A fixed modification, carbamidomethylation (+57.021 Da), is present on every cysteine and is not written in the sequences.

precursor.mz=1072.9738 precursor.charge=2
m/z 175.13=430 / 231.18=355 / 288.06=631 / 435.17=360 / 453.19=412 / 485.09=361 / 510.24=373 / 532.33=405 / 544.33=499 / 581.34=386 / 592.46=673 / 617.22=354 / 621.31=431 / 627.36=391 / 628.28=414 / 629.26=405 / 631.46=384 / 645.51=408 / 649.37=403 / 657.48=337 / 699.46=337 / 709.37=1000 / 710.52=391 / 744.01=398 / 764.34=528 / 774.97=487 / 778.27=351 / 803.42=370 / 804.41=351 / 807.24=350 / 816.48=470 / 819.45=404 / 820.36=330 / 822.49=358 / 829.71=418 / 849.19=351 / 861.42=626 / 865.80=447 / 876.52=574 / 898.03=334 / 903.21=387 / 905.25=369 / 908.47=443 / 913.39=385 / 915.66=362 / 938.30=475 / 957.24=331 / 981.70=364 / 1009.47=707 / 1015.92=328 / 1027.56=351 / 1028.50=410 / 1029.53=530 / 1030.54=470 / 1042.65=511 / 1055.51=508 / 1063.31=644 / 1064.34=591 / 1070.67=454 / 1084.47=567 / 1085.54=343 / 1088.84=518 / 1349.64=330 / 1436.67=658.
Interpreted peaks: y1 at 175.13; b3 at 288.06; b4 at 435.17; y4 at 592.46; y5 at 649.37; b6 at 709.37; b6 iso1 at 710.52; y8 at 938.30; y9 at 1009.47; y12 at 1349.64; y13 at 1436.67
Sequence: GVMM[Oxidation]HHSNLIAGMTGQCER (confidence 90%); alternatively GVM[Oxidation]MHHSNLIAGMTGQCER (confidence 10%)
The fragments leave the site open.
Mods: oxidation on M4; Chemical formula: C85H141N29O28S4; Error: -2.5 ppm; Explained intensity: 21%; Bond coverage: 9 of 18; From protein: Long-chain-fatty-acid--CoA ligase 4 (ACSL4, O60488); Protein's organism: Homo sapiens

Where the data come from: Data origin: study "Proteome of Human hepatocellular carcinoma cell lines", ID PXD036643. Sample origin: Homo sapiens. Conditions of this sample: run type: fraction series; strain: HCCLM3; material: cultured cells; health: hepatocellular carcinoma; medium: DMEM with 10% fetal bovine serum; extract: whole-cell lysate tryptic peptides, high-pH reversed-phase fractionated; fraction: 6. Digested with trypsin. The fragmentation method was HCD, and the measurements were made on Q Exactive HF. Fragment tolerance: 0.5 m/z.